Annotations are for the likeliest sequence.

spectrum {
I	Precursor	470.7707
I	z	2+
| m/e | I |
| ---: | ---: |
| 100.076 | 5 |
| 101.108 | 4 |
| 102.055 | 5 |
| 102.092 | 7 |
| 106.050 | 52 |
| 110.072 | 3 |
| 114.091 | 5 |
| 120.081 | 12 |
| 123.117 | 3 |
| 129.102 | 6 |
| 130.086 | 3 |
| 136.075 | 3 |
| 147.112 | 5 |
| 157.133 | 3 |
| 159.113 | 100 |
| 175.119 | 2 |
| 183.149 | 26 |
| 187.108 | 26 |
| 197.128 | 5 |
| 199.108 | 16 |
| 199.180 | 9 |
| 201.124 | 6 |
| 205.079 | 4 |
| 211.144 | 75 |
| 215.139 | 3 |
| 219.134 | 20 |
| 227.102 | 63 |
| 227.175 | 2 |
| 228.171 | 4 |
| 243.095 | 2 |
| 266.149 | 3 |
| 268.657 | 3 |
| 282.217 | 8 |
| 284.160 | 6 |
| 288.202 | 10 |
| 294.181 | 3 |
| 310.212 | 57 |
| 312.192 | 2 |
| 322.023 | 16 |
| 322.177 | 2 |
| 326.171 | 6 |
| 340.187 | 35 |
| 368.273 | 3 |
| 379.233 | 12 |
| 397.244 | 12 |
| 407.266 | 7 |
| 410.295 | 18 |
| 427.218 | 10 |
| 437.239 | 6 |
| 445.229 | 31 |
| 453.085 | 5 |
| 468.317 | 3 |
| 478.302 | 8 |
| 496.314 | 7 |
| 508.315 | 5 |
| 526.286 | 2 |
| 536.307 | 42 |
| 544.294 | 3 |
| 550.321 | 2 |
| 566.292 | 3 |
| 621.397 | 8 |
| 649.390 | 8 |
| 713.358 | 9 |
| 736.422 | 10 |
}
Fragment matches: 102.055 -> imm(E) | 106.050 -> y1 | 159.113 -> a2 | 187.108 -> b2 | 201.124 -> y2-H2O | 219.134 -> y2 | 266.149 -> b3-H2O | 284.160 -> b3 | 310.212 -> VPL internal | 322.177 -> PEL-H2O internal | 326.171 -> VPE internal | 340.187 -> PEL internal | 379.233 -> b4-H2O | 397.244 -> b4 | 407.266 -> PLVP internal | 427.218 -> y4-H2O | 445.229 -> y4 | 468.317 -> a5 | 478.302 -> b5-H2O | 496.314 -> b5 | 526.286 -> y5-H2O | 536.307 -> PLVPE internal | 544.294 -> y5 | 649.390 -> PLVPEL internal | 736.422 -> y7-H2O
Putative IDs:
1) SVPLVPELS - almost certain, 99%
Mods: none
Chemical formula: C43H73N9O14
Calculated mass: 939.5277 Da
Error: -0.9 ppm
Measured neutral mass: 939.527 Da
Peptide ends: one end was not made by the enzyme

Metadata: Sampled organism(s): Danio rerio. The study tests how loss of Opa1, the gene behind autosomal optic atrophy, affects mitochondrial proteins in vivo, using zebrafish opa1 crispant larvae. Heads of opa1 crispant and buffer-injected control larvae at about 123 hours post fertilisation were compared by label-free proteomics. Sample conditions: material: larval heads. Cleaved with trypsin. Spectra from Q Exactive. Note that fragments of known charge are reported as if singly charged.